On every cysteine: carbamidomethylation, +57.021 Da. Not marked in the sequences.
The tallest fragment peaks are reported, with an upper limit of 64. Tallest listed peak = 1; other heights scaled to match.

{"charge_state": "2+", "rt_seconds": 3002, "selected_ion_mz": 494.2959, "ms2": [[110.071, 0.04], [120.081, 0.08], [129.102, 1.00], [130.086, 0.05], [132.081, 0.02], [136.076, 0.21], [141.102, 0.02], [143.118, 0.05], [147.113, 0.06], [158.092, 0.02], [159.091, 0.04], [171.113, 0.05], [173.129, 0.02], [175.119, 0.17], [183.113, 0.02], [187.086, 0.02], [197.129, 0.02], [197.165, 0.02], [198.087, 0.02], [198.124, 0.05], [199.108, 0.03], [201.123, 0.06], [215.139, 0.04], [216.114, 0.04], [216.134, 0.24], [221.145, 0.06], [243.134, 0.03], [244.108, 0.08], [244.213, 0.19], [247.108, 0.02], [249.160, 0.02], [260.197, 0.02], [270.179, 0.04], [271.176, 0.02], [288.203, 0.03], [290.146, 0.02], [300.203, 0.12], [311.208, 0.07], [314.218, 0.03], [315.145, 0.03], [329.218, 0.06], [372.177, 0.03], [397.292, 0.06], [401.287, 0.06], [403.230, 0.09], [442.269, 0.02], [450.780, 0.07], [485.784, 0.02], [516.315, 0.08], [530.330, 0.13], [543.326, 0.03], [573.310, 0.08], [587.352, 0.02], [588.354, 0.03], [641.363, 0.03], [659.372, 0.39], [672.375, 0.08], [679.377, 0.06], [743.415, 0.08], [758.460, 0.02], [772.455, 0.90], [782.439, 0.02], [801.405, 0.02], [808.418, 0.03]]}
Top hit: SKLEELLR (confidence 0.98)
PTMs: none | Formula: C43H78N12O14 | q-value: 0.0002 | Order taken from the database: none
Assigned peaks:
mz,ion
158.092,y1-NH3
175.119,y1
198.124,b2-H2O
199.108,b2-NH3
215.139,internal LE-CO
216.134,b2
243.134,internal LE
271.176,y2-NH3
288.203,y2
311.208,b3-H2O
329.218,b3
372.177,internal LEE
401.287,y3
442.269,y7-NH3++
450.780,y7++
485.784,prec-NH3++
530.330,y4
641.363,y5-H2O
659.372,y5
772.455,y6

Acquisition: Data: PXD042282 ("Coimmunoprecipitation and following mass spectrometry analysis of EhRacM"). The sample under study is from Entamoeba histolytica HM-1:IMSS. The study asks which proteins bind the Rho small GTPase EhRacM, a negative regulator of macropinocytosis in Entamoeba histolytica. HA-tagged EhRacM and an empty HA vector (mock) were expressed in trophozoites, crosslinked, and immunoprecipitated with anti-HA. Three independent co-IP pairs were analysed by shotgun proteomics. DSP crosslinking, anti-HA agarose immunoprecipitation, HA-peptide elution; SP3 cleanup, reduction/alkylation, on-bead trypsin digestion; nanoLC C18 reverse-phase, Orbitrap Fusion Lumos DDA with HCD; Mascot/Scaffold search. Experimental condition: strain: HM-1:IMSS; material: trophozoites; genotype: empty vector (pEhEx-HA mock); treatment: DSP crosslinking; medium: BIS medium; extract: anti-HA co-immunoprecipitation eluate. Enzyme used for proteolysis: trypsin. Instrument for these spectra: Orbitrap Fusion Lumos.